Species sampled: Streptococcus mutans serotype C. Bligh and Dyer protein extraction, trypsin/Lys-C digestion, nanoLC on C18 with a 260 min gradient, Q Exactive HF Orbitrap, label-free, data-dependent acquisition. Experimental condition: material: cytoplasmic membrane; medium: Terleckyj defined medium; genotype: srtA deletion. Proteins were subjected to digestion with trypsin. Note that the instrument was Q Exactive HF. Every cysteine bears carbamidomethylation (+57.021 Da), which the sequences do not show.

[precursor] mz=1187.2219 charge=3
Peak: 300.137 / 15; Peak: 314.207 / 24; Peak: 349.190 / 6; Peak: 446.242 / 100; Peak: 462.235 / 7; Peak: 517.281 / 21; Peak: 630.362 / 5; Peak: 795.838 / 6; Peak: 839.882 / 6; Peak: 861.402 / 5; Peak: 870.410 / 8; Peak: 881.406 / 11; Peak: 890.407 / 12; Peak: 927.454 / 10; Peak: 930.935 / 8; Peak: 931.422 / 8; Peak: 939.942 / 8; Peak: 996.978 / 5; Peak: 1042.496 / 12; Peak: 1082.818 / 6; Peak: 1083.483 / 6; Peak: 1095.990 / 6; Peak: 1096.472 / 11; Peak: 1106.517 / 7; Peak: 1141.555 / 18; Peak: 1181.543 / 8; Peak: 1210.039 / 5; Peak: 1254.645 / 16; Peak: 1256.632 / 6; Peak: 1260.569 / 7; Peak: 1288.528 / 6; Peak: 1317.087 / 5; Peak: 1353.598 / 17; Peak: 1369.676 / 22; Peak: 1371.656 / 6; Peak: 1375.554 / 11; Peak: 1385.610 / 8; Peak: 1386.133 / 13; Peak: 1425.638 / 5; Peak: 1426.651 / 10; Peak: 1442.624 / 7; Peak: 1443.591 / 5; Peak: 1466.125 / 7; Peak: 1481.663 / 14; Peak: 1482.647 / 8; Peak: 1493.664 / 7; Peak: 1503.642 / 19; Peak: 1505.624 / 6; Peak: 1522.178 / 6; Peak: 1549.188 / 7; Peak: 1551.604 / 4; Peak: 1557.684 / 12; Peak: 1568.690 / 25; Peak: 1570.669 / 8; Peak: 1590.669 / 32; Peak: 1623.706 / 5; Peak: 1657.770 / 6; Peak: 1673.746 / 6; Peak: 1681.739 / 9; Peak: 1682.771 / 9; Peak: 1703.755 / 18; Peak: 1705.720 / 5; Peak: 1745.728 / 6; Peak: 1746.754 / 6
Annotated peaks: 349.190 [y3]; 446.242 [y4]; 517.281 [y5]; 630.362 [y6]; 1106.517 [y10]; 1353.598 [y12]; 1481.663 [y14]; 1568.690 [y15]; 1681.739 [y16]; 1095.990 [y21 2+]; 1210.039 [y23 2+]; 1317.087 [y25 2+]; 1442.624 [y27 2+]; 1623.706 [y30 2+]; 1082.818 [y30 3+]; 314.207 [b3]; 927.454 [b8]; 1042.496 [b9]; 1141.555 [b10]; 1254.645 [b11]; 1369.676 [b12]; 839.882 [b15 2+]; 890.407 [b16 2+]; 939.942 [b17 2+]; 1385.610 [b26 2+]; 1522.178 [b28 2+]; 1557.684 [b29 2+]; 881.406 [b16-H2O 2+]; 930.935 [b17-H2O 2+]; 931.422 [b17-NH3 2+]; 1549.188 [b29-NH3 2+]; 1181.543 [p-NH3 3+]; 300.137 [int APM]; 462.235 [int VFNT]
Rank 1: TIVFNTNHDVLDGTETVISGASCTTNCLAPMAK and a sodium ion in place of a proton (+21.982 Da), position not fixed by the fragments
Assignment confidence: 90%
Alternative assignments: n/a
Protein: Glyceraldehyde-3-phosphate dehydrogenase (gapC, Q8DVV3)
Protein positions: 131-163